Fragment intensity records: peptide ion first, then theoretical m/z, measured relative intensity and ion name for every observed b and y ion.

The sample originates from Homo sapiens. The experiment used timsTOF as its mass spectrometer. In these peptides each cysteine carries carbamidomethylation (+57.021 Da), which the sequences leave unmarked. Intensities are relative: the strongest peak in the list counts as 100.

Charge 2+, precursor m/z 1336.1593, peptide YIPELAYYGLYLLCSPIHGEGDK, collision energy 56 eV
505.225 100.0 y(5)
687.371 95.0 b(6)
850.435 93.8 b(7)
642.284 90.0 y(6)
1325.652 87.5 y(12)
1099.484 80.0 y(10)
755.368 75.0 y(7)
1658.821 72.5 y(15)
1183.603 71.2 b(10)
616.334 70.0 b(5)
852.421 65.0 y(8)
448.204 48.8 y(4)
939.453 37.5 y(9)
1346.667 33.7 b(11)
1601.799 28.8 y(14)

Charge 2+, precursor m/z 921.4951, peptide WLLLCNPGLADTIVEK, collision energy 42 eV
413.255 100.0 b(3)
300.171 81.1 b(2)
1042.578 59.2 y(10)
375.224 31.0 y(3)
775.420 29.1 y(7)
526.339 28.4 b(4)
704.383 22.3 y(6)
488.308 21.7 y(4)
1156.621 21.4 y(11)
897.465 20.0 b(7)
686.369 15.7 b(5)
276.155 14.8 y(2)
589.356 14.1 y(5)
954.487 11.8 b(8)
800.412 11.2 b(6)
945.525 9.6 y(9)
1138.608 8.9 b(10)
1316.651 8.1 y(12)
1566.835 8.0 b(14)
1655.904 7.3 y(15)
1067.571 7.2 b(9)
1429.736 7.0 y(13)
1354.682 6.7 b(12)
888.504 6.6 y(8)
1467.766 6.4 b(13)
1253.635 5.7 b(11)
1542.820 4.1 y(14)

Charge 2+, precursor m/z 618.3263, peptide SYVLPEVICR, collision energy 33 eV
886.482 100.0 y(7)
773.397 84.1 y(6)
350.171 54.2 b(3)
985.550 33.2 y(8)
251.103 29.9 b(2)
448.234 28.1 y(3)
547.302 22.1 y(4)

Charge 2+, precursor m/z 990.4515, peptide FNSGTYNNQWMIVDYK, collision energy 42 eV
310.176 100.0 y(2)
425.203 94.9 y(3)
1026.427 75.5 b(9)
1212.507 72.5 b(10)
1310.620 71.4 y(10)
954.475 68.4 y(7)
670.283 67.3 b(6)
507.220 66.3 b(5)
524.271 63.3 y(4)
768.396 58.2 y(6)
1574.731 58.2 y(12)
349.151 55.1 b(3)
637.356 51.0 y(5)
262.119 44.9 b(2)
1196.577 44.9 y(9)
784.326 29.6 b(7)
1456.631 28.6 b(12)

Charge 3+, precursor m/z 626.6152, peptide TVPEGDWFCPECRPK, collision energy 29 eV
839.361 100.0 y(13)^2
640.289 58.1 y(9)^2
786.393 47.7 y(6)
393.700 46.9 y(6)^2
473.715 45.2 y(7)^2
244.166 38.2 y(2)
790.835 35.7 y(12)^2
726.313 32.0 y(11)^2
689.340 24.1 y(5)
946.423 22.4 y(7)
560.297 22.0 y(4)
1093.492 15.8 y(8)

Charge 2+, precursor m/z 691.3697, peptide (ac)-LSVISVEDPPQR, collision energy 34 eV
927.453 100.0 y(8)
497.283 97.9 y(4)
342.202 72.5 b(3)
400.230 67.8 y(3)
840.421 64.8 y(7)
741.353 46.2 y(6)
770.429 43.2 b(7)
1040.537 30.1 y(9)
542.318 26.3 b(5)
455.286 25.4 b(4)
885.456 24.6 b(8)
612.310 22.9 y(5)
243.134 22.5 b(2)
1139.605 16.1 y(10)
1226.638 14.4 y(11)
1207.620 10.6 b(11)